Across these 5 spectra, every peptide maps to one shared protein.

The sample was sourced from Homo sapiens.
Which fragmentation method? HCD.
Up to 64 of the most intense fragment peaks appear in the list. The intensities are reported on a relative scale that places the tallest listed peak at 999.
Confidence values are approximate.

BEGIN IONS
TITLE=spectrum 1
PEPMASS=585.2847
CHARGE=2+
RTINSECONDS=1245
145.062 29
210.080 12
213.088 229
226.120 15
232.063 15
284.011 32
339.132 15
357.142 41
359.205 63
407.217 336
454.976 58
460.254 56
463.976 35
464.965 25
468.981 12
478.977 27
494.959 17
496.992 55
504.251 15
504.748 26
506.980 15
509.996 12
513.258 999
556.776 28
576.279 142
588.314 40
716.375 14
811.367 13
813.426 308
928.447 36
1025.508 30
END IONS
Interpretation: GSPDPQQTPSR
Reliability: 99%
Ion assignments: 513.26: y(9)²⁺, 407.22: y(7)²⁺, 813.43: y(7), 213.09: internal-PD, 576.28: prec-H2O²⁺, 359.21: y(3), 460.25: y(4), 357.14: b(4), 588.31: y(5), 928.45: y(8), 1025.51: y(9), 145.06: b(2), 556.78: y(10)²⁺, 504.75: y(9)-NH3²⁺, 339.13: b(4)-H2O, 504.25: y(9)-H2O²⁺, 226.12: internal-PQ, 716.38: y(6), 811.37: b(8)

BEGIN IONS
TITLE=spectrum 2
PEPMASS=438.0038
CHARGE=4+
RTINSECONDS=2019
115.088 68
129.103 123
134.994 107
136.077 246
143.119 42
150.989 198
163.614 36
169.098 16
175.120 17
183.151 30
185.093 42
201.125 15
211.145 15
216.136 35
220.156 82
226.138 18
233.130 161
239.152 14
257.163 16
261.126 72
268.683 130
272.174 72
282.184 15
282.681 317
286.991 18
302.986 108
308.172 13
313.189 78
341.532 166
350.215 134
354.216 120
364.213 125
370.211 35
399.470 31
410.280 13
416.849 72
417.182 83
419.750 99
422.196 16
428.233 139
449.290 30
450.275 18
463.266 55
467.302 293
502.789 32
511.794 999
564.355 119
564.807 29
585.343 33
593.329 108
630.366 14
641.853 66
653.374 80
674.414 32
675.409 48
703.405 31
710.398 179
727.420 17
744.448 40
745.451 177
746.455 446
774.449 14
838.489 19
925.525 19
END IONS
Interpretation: GKAPLPYPSKGPGNIPR
Reliability: 99%
Ion assignments: 511.79: y(10)²⁺, 282.68: b(6)²⁺, 467.30: b(5), 136.08: immonium Y, 710.40: y(7), 341.53: y(10)³⁺, 233.13: internal-PY-CO, 428.23: y(12)³⁺, 364.21: b(7)²⁺, 354.22: b(4), 564.36: b(6), 593.33: y(11)²⁺, 419.75: y(8)²⁺, 653.37: y(6), 313.19: internal-PSK, 272.17: y(2), 261.13: internal-PY, 641.85: y(12)²⁺, 463.27: y(9)²⁺, 185.09: internal-PS, 216.14: internal-SK, 370.21: internal-PSKG, 502.79: y(10)-H2O²⁺, 183.15: internal-PL-CO, 449.29: b(5)-H2O, 925.53: y(9), 838.49: y(8), 450.28: b(5)-NH3, 727.42: b(7), 175.12: y(1), 169.10: b(2)-NH3, 257.16: b(3), 211.15: internal-PL, 282.18: internal-APL, 239.15: b(3)-H2O, 410.28: internal-KAPL

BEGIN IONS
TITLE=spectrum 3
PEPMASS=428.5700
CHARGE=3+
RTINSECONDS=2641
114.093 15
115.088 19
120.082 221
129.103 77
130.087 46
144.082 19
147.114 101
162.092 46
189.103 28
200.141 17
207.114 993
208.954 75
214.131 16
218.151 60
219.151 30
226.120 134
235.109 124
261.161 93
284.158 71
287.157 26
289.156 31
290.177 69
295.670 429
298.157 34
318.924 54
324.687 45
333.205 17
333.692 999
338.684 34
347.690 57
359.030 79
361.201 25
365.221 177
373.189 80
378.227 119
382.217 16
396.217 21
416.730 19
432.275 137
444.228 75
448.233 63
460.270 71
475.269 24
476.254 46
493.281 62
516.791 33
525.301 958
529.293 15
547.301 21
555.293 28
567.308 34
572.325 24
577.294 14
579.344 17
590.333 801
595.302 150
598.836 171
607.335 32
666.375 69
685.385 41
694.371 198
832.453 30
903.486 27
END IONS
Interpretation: SFGRFVPQFAK
Reliability: 99%
Ion assignments: 207.11: a(2), 525.30: y(9)²⁺, 590.33: y(5), 295.67: y(5)²⁺, 120.08: immonium F, 694.37: b(6), 365.22: y(3), 598.84: y(10)²⁺, 595.30: b(5), 226.12: internal-PQ, 235.11: b(2), 147.11: y(1), 373.19: internal-PQF, 129.10: y(1)-H2O, 444.23: internal-PQFA, 460.27: internal-GRFV, 666.38: a(6), 448.23: b(4), 493.28: y(4), 218.15: y(2), 347.69: b(6)²⁺, 130.09: y(1)-NH3, 476.25: y(4)-NH3, 567.31: a(5), 338.68: b(6)-H2O²⁺, 298.16: b(5)²⁺, 516.79: y(9)-NH3²⁺, 287.16: y(5)-NH3²⁺, 361.20: internal-FGR, 475.27: y(4)-H2O, 396.22: b(7)²⁺, 200.14: y(2)-H2O, 214.13: internal-GR, 577.29: b(5)-H2O

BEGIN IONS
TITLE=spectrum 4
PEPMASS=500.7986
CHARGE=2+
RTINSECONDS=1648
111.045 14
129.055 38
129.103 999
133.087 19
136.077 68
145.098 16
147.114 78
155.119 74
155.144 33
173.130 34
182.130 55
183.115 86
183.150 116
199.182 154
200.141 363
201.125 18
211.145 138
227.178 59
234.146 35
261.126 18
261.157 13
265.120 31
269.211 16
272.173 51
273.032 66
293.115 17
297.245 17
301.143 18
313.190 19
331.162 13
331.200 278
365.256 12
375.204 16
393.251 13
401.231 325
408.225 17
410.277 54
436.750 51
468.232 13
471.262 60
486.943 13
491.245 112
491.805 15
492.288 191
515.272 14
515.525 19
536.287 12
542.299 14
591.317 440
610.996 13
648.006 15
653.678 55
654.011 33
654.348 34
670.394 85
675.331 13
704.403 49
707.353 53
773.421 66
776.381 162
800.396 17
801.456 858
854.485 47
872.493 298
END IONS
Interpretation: KAPLPYPSK
Reliability: 99%
Ion assignments: 129.10: y(1)-H2O, 801.46: y(7), 591.32: y(5), 200.14: b(2), 401.23: y(7)²⁺, 872.49: y(8), 331.20: y(3), 492.29: prec-NH3²⁺, 211.15: internal-PL, 183.15: internal-PL-CO, 183.12: b(2)-NH3, 670.39: b(6), 147.11: y(1), 136.08: immonium Y, 471.26: internal-PLPY, 182.13: b(2)-H2O, 410.28: b(4), 436.75: y(8)²⁺, 704.40: y(6), 854.49: b(8), 234.15: y(2), 313.19: y(3)-H2O, 261.13: internal-PY, 393.25: b(4)-NH3

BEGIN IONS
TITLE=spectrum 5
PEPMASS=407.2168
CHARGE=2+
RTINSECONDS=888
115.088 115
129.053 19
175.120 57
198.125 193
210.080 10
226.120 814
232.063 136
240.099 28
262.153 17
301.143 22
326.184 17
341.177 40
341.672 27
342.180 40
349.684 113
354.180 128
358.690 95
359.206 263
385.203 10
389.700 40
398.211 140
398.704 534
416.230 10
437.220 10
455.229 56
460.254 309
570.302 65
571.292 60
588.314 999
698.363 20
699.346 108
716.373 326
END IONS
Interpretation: PQQTPSR
Reliability: 99%
Ion assignments: 588.31: y(5), 226.12: b(2), 398.70: prec-NH3²⁺, 716.37: y(6), 460.25: y(4), 359.21: y(3), 198.13: a(2), 398.21: prec-H2O²⁺, 354.18: b(3), 349.68: y(6)-H2O²⁺, 699.35: y(6)-NH3, 358.69: y(6)²⁺, 570.30: y(5)-H2O, 571.29: y(5)-NH3, 175.12: y(1), 455.23: b(4), 342.18: y(3)-NH3, 698.36: y(6)-H2O, 326.18: a(3), 262.15: y(2), 437.22: b(4)-H2O

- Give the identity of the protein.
  Break repair meiotic recombinase recruitment factor 1 (BRME1, Q0VDD7).

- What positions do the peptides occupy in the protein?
  SFGRFVPQFAK (98-108), GSPDPQQTPSR (307-317), PQQTPSR (311-317), GKAPLPYPSKGPGNIPR (644-660), KAPLPYPSK (645-653).

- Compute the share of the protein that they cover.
  6% of the sequence (39 out of 668 residues).